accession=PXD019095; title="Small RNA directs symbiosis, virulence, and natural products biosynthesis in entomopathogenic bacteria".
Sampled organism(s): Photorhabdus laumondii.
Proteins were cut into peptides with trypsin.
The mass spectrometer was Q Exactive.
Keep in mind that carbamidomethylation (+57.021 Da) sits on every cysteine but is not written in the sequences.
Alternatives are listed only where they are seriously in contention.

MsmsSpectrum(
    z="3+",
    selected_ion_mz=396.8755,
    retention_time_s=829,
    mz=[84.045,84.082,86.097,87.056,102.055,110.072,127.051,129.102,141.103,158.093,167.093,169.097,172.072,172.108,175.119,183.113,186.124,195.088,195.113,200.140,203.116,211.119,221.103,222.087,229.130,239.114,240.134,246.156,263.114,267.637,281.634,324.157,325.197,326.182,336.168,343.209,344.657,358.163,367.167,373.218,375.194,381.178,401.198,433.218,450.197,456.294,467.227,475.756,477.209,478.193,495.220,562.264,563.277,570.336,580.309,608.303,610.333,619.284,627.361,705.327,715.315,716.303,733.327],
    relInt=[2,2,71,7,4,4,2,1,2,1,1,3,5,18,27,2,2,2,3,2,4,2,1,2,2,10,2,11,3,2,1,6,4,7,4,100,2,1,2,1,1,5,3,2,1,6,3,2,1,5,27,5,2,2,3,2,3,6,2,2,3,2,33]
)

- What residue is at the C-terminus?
  Arginine (R)

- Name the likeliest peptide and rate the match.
  THPPEGNIPAR (99%)

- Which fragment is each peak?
  343.209 (y3), 86.097 (imm L/I), 733.327 (b7), 495.220 (int. PPEGN), 175.119 (y1), 172.108 (y3++), 246.156 (y2), 239.114 (b2), 87.056 (imm N), 326.182 (y3-NH3), 619.284 (b6), 456.294 (y4), 324.157 (int. PPE), 172.072 (int. GN), 562.264 (b5), 381.178 (int. PPEG), 336.168 (b3), 110.072 (imm H), 325.197 (y3-H2O), 102.055 (imm E), 195.113 (int. PP), 169.097 (int. PA), 715.315 (b7-H2O), 610.333 (y6-NH3), 627.361 (y6), 229.130 (y2-NH3), 705.327 (a7), 433.218 (b4), 84.045 (imm E-H2O), 608.303 (int. PPEGNI), 367.167 (b7++), 716.303 (b7-NH3), 475.756 (y9++), 563.277 (b5 M+1), 570.336 (y5), 141.103 (int. PA-CO), 211.119 (a2), 158.093 (y1-NH3), 358.163 (b7-H2O++), 281.634 (b5++), 221.103 (b2-H2O)

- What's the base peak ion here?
  The m/z 343.209 peak is y3, meaning the last 3 residues (PAR), charge 1+.